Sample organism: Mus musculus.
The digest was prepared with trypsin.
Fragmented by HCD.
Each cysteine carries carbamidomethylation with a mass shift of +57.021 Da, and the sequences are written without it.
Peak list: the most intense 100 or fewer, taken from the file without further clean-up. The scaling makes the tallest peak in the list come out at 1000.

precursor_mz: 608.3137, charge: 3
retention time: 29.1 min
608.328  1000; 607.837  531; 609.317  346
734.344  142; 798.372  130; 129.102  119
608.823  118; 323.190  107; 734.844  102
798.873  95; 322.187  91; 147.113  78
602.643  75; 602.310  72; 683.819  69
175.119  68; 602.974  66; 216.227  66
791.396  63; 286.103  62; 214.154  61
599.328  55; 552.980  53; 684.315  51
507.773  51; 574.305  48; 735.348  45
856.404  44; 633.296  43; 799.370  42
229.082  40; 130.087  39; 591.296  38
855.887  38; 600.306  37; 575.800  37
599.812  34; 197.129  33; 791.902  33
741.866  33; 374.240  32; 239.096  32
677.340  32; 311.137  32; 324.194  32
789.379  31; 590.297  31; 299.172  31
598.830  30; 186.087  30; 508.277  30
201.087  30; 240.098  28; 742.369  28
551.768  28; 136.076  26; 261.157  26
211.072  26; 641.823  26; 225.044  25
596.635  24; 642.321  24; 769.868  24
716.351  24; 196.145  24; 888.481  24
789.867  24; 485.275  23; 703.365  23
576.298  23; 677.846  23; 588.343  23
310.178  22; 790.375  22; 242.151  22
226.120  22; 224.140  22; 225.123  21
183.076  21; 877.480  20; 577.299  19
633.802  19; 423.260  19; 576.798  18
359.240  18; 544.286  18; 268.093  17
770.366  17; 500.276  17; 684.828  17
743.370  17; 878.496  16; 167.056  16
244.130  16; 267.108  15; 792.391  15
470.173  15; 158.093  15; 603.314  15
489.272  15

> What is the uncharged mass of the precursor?
The neutral mass is 1821.919 Da, from (m/z − 1.00728) × 3.

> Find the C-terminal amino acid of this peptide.
K, lysine.

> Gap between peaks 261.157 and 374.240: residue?
The residue matching the gap of 113.083 is leucine or isoleucine (L/I), residue mass 113.084.

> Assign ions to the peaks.
147.113 [y1] | 261.157 [y2] | 374.240 [y3] | 489.272 [y4] | 588.343 [y5] | 703.365 [y6] | 888.481 [y8] | 641.823 [y11^2] | 677.340 [y12^2] | 741.866 [y13^2] | 791.396 [y14^2] | 242.151 [b2] | 129.102 [y1-H2O] | 130.087 [y1-NH3] | 244.130 [y2-NH3] | 224.140 [b2-H2O] | 225.123 [b2-NH3] | 789.379 [b7-H2O] | 716.351 [b13-H2O^2] | 214.154 [a2] | 602.310 [prec-H2O^3] | 602.643 [prec-H2O^3 isotope] | 602.974 [prec-H2O^3 2nd isotope] | 642.321 [y11^2 isotope] | 677.846 [y12^2 isotope] | 742.369 [y13^2 isotope] | 790.375 [b7-H2O isotope] | 791.902 [y14^2 isotope]

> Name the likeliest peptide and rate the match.
QLVEAHEQGKDVDLNK
Confidence in the match: high, 99%